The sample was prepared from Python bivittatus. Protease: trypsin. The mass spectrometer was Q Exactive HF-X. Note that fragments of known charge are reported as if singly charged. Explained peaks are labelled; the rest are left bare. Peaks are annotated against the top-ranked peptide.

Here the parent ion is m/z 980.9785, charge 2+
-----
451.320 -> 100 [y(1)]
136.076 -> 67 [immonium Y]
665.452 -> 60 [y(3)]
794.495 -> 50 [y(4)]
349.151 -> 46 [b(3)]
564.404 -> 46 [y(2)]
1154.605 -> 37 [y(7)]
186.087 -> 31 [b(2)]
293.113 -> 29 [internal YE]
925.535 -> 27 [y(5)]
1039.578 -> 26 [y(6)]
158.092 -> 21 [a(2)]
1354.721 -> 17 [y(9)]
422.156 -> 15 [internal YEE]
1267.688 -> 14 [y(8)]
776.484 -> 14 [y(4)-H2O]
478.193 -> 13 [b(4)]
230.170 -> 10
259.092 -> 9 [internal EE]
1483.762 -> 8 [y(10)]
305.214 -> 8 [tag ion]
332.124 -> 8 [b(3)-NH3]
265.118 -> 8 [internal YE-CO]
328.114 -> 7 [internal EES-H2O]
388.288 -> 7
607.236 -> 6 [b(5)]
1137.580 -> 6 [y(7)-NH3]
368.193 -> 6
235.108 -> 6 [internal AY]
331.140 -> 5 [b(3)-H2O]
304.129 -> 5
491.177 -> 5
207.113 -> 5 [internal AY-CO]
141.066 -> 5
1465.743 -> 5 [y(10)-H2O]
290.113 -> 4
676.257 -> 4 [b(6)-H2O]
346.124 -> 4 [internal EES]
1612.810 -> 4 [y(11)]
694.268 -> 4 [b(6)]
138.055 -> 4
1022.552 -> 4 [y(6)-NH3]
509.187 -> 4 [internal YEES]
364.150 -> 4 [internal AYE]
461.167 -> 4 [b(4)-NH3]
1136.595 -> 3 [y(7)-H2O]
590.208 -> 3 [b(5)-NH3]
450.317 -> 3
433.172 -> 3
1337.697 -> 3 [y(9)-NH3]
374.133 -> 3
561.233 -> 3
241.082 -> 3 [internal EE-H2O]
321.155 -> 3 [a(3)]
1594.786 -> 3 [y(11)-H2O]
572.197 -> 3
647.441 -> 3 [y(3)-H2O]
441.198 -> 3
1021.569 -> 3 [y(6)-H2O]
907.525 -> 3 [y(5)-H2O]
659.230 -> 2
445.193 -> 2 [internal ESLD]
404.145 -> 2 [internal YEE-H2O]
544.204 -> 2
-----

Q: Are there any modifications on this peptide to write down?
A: Yes, record a TMTpro tag on K14.

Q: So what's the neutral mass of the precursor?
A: Taking the proton mass 1.00728 off the m/z and then multiplying by 2 gives 1959.942 Da.

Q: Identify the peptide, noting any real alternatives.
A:
* NAYEESLDNMETLK(tmtpro) | 0.99

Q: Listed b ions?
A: b2, b3, b4, b5 and b6.